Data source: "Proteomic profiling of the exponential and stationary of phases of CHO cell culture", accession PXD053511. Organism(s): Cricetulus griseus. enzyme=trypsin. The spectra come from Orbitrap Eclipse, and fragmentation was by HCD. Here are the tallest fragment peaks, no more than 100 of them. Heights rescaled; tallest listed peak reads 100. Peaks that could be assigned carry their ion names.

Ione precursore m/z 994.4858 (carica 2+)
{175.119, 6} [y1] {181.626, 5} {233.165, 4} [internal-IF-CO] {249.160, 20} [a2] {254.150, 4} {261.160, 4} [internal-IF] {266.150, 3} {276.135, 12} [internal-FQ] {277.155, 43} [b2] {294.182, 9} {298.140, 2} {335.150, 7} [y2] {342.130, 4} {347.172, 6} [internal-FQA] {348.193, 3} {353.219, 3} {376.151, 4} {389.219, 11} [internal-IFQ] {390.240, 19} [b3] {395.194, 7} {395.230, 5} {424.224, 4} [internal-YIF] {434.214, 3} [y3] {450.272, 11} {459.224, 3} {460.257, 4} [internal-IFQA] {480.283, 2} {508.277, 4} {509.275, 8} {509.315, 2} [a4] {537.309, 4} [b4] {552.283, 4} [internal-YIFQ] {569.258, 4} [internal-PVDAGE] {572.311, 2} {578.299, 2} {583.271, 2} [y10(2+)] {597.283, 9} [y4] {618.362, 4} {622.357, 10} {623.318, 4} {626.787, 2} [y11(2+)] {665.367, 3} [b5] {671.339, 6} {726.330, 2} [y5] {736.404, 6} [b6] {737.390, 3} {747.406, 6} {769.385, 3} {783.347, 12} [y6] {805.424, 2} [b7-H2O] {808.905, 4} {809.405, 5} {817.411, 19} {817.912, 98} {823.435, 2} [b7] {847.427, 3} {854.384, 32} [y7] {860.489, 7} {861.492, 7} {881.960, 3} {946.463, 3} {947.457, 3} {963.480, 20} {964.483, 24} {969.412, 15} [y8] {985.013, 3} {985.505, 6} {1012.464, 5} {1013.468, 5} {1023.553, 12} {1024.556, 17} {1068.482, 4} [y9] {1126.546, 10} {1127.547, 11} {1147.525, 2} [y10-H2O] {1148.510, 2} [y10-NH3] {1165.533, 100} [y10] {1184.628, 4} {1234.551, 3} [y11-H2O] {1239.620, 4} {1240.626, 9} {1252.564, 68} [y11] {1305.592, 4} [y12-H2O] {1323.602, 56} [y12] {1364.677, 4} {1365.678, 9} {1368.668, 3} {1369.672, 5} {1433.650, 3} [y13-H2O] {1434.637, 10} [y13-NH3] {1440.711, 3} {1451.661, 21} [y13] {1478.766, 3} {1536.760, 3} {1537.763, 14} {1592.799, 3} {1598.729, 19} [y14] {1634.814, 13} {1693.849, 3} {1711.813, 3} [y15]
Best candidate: LYIFQASPVDAGEYVC(cam)R
Match confidence: firm, 99%
Runners-up: nothing close
Elemental formula: C90H134N22O27S; Precursor error: +3.1 ppm; Matched intensity: 54%; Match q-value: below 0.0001; Order not shown by the fragments: L1-Y2